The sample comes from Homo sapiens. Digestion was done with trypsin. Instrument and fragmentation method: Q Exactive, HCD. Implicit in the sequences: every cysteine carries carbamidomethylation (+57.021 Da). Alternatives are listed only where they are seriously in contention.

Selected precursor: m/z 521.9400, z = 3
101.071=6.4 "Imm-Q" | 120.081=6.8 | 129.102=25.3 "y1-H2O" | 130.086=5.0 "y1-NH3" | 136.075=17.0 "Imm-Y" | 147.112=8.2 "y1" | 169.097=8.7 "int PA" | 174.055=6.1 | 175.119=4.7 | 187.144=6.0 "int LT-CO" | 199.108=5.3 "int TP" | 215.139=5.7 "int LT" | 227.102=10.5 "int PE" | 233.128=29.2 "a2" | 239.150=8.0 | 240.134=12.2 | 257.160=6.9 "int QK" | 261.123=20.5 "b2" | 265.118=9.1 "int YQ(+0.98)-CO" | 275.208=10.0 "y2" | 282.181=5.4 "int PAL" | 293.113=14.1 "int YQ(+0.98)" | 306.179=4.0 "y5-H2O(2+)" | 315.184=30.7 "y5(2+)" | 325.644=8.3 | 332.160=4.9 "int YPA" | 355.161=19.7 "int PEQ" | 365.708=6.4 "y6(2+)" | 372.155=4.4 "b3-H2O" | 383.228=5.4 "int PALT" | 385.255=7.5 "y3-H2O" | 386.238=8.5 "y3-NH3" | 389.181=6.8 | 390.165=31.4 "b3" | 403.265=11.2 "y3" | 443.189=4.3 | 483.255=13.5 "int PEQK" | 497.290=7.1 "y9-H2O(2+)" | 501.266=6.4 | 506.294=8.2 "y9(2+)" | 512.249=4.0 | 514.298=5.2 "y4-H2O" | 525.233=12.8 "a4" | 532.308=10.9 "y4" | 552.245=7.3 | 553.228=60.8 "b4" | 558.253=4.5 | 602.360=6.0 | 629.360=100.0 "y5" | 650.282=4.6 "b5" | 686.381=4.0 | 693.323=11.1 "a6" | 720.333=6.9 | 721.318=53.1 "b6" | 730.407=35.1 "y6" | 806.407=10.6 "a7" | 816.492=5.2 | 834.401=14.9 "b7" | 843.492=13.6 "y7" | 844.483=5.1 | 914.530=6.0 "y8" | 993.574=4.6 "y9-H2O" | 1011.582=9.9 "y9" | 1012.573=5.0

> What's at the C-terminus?
K, lysine.

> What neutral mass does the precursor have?
Applying (m/z − 1.00728) × 3 yields 1562.798 Da.

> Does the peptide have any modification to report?
Yes. Present: deamidation on Q3.

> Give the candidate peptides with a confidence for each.
PYQ(+0.98)YPALTPEQKK
Assignment confidence: firm, 98%

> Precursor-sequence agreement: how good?
With a calculated m/z of 521.9400, the error comes to +0.1 ppm.

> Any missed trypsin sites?
The sequence shows 1: after K12.

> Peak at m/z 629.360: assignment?
m/z 629.360 = y5; the last 5 residues (PEQKK), charge 1+.

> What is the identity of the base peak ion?
Identity of m/z 629.360: y5 - the last 5 residues (PEQKK), charge 1+.